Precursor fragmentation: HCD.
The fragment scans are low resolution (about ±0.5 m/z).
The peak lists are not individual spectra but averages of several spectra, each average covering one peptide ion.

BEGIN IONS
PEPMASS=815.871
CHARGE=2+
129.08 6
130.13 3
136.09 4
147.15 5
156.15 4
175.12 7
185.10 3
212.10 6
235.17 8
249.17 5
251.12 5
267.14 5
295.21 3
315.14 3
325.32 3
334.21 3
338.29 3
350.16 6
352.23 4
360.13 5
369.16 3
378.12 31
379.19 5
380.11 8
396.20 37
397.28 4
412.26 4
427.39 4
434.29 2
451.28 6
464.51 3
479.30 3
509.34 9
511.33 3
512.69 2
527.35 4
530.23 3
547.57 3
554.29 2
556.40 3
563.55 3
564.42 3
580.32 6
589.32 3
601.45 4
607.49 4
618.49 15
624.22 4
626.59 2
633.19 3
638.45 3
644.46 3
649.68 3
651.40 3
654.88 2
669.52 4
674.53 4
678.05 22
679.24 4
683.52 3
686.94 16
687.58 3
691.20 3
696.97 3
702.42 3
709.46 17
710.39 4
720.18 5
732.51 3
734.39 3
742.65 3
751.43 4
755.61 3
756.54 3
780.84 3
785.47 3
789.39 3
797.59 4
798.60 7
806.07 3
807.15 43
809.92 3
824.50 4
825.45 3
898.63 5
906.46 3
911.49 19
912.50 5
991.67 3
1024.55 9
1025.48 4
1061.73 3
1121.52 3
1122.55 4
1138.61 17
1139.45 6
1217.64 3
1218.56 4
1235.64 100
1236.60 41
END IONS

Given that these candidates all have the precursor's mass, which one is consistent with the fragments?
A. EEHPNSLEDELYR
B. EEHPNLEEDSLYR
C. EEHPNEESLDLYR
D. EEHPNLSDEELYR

It's D: EEHPNLSDEELYR. Matched b and y ions per candidate: 16 for A, 15 for B, 13 for C and 19 for D.

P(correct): 99%
Fragment ions:
1235.64: y10
807.15: prec-H2O++
1236.60: y10 isotope
396.20: b3
378.12: b3-H2O
678.05: y11-H2O++
911.49: y7
709.46: y5
1138.61: y9
686.94: y11++
618.49: y10++
1024.55: y8
175.12: y1
1139.45: y9 isotope
451.28: y3
580.32: y4
912.50: y7 isotope
397.28: b3 isotope
1025.48: y8 isotope
1218.56: y10-NH3
136.09: immonium Y
824.50: y6
710.39: y5 isotope
589.32: b5-H2O
1121.52: y9-NH3
338.29: y2
789.39: b7-H2O
1217.64: y10-H2O
702.42: b6-H2O
434.29: y3-NH3